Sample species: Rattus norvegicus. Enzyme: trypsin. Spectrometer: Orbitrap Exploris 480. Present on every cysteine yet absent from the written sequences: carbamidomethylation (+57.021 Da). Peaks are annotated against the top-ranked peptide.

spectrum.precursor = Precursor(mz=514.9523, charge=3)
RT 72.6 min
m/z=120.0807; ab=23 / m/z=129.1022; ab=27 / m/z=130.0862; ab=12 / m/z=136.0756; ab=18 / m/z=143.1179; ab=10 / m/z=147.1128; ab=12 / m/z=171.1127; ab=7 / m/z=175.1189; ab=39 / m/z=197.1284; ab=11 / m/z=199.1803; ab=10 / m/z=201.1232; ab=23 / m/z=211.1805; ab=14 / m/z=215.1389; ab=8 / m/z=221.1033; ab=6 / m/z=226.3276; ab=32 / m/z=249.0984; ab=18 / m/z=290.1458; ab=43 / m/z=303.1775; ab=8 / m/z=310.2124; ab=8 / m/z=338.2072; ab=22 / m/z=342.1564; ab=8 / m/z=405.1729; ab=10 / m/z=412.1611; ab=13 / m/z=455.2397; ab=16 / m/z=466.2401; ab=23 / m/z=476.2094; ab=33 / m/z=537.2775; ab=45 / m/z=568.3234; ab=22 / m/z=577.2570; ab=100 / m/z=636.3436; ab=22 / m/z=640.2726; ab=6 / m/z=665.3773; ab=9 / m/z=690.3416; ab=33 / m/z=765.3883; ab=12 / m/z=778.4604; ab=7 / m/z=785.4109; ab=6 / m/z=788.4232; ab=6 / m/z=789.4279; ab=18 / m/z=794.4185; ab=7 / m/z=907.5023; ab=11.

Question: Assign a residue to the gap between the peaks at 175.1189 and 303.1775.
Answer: Subtraction gives 128.0586, which matches the residue mass of glutamine (Q) (128.0586).

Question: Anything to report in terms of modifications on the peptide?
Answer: The answer is no.

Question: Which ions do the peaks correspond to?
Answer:
175.1189	y1 +R
303.1775	y2 +Q
466.2401	y3 +Y
537.2775	y4 +A
636.3436	y5 +V
765.3883	y6 +E
171.1127	b2 +LG
455.2397	b4 +FH
568.3234	b5 +L
665.3773	b6 +P
778.4604	b7 +L
907.5023	b8 +E
143.1179	a2
342.1564	int. GFH
120.0807	immonium F
136.0756	immonium Y

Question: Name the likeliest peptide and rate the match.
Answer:
  LGFHLPLEVAYQR | 99%

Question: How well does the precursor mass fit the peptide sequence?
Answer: The computed m/z is 514.9524; the error is therefore -0.2 ppm.

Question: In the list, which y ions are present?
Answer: y1, y2, y3, y4, y5 and y6.

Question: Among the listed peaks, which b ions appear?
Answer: b2, b4, b5, b6, b7 and b8.